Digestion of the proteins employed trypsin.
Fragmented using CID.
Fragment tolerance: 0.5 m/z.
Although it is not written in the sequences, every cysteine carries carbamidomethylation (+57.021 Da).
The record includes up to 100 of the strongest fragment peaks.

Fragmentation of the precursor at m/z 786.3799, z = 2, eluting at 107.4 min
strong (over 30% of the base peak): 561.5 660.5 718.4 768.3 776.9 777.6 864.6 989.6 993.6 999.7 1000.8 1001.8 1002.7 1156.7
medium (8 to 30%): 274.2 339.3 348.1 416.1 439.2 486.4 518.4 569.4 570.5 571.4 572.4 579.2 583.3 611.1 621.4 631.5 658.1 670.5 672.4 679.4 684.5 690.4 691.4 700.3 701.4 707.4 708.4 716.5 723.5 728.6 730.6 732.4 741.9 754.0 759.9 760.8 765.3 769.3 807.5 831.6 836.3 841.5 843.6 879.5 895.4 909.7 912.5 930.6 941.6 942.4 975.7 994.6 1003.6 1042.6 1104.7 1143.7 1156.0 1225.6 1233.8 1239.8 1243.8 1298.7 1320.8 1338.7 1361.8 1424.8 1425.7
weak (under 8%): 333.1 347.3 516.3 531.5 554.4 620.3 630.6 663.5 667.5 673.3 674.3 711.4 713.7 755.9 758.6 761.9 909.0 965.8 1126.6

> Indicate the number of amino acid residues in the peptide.
Its length is 14 residues.

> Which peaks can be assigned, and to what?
[(347.3, "y3+"), (561.5, "y5+"), (660.5, "y6+"), (807.5, "y7+"), (864.6, "y8+"), (993.6, "y9+"), (1156.7, "y10+"), (1243.8, "y11+"), (679.4, "y12++"), (416.1, "b4+"), (708.4, "b6+"), (765.3, "b7+"), (912.5, "b8+"), (1126.6, "b10+"), (1225.6, "b11+"), (1338.7, "b12+"), (690.4, "b6-H2O+"), (895.4, "b8-NH3+"), (1320.8, "b12-H2O+"), (579.2, "b5+ or y10++"), (777.6, "parent-H2O++"), (994.6, "y9+ isotope")]

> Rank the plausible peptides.
VDNSYEGFVDVISK
Posterior probability: 99%

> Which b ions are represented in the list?
b4, b6, b7, b8, b10, b11 and b12.